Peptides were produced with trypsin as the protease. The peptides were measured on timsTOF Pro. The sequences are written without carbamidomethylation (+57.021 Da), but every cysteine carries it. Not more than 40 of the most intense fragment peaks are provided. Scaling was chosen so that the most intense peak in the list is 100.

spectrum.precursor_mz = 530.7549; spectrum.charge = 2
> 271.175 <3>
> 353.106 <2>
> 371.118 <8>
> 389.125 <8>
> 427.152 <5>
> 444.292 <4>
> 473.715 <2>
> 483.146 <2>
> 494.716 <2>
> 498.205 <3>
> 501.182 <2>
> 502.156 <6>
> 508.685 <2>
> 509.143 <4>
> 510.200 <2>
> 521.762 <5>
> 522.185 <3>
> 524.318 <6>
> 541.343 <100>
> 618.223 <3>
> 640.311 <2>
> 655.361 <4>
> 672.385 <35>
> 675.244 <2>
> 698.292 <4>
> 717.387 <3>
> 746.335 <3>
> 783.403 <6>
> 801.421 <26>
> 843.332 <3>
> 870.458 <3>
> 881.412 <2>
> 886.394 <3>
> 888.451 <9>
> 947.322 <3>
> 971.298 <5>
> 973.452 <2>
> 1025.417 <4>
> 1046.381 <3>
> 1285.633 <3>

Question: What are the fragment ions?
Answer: y4 = 444.292, y5 = 541.343, y5²⁺ = 271.175, y6 = 672.385, y7 = 801.421, y8 = 888.451, b4 = 389.125, b9 = 886.394, y5-NH3 = 524.318, y6-NH3 = 655.361, y7-H2O = 783.403, y8-H2O = 870.458, b4-H2O = 371.118, b5-H2O = 502.156, p-H2O²⁺ = 521.762

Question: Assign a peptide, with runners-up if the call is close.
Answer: {"DGSEMPGVIR": 0.99}

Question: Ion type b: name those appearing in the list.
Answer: b4 and b9.

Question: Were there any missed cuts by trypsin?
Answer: Count: 0.

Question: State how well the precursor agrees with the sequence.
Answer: Against the calculated m/z of 530.7582, the error is -6.3 ppm.

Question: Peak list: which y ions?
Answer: y4, y5, y6, y7 and y8.